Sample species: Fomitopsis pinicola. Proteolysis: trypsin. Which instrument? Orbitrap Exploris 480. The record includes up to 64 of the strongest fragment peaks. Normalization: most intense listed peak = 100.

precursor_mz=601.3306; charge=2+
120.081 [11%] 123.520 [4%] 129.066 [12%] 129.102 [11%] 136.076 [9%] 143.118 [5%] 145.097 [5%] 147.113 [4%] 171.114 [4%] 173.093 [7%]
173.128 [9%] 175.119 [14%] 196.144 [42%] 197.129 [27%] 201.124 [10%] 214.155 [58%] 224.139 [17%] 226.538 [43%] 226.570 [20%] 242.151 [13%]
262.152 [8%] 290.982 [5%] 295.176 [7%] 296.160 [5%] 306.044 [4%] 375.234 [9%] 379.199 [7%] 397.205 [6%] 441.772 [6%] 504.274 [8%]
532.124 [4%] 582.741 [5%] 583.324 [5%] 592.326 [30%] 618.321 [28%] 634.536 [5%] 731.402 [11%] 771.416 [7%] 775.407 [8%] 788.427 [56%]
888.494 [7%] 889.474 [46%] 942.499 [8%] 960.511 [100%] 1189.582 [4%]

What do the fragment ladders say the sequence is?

The precursor ion at m/z 601.3306 carries charge 2+, so its neutral mass is 1200.647 Da.

y-ion ladder, read starting at the C-terminus, from H2O plus a proton (19.018):
y1 175.119: +156.101 = R
y2 262.152: +87.033 = S
y3 375.234: +113.082 = L/I
y4 504.274: +129.040 = E
y5 618.321: +114.047 = N
y6 731.402: +113.081 = L/I
y7 788.427: +57.025 = G
y8 889.474: +101.047 = T
y9 960.511: +71.037 = A
Remaining mass between the last y ion and MH+: 241.14 = a gap, perhaps L/I + Q

Partial sequence: {241.14}ATGLNELSR. L is written for L/I.

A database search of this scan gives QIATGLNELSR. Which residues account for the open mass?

241.14 = QI (calculated 241.143)
Total: 1200.646 Da calculated, 1200.647 Da from the precursor.

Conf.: very high
Fragment ions: internal GL-CO 143.118; internal AT-CO 145.097; internal GL 171.114; internal AT 173.093; internal LS-CO 173.128; y1 175.119; internal LS 201.124; a2 214.155; b2-H2O 224.139; b2 242.151; y2 262.152; b3-H2O 295.176; b3-NH3 296.160; y3 375.234; b4-NH3 397.205; y4 504.274; parent-H2O^2 592.326; y5 618.321; y6 731.402; y7 788.427; y8 889.474; y9-H2O 942.499; y9 960.511